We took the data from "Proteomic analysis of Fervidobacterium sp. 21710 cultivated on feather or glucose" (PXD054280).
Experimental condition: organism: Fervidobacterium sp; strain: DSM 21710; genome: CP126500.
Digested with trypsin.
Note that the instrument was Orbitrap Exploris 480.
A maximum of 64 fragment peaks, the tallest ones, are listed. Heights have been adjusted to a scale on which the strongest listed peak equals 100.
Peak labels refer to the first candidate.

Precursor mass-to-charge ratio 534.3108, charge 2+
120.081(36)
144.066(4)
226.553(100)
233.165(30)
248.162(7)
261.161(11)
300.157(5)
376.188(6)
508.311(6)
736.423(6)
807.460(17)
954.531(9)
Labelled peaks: [(120.081, "imm F"), (233.165, "a2"), (248.162, "y2"), (261.161, "b2"), (300.157, "int(ALD)"), (376.188, "int(LDF)"), (508.311, "y4"), (736.423, "y6"), (807.460, "y7"), (954.531, "y8")]
Possible sequences:
#1 LFALDFLTK: confident
Formula: C53H82N10O13
Monoisotopic mass: 1066.6063 Da
Bonds covered: 5 of 8
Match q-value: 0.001
Measured neutral mass: 1066.607 Da
Residues the ladder does not order: L4-D5, F6-L7, T8-K9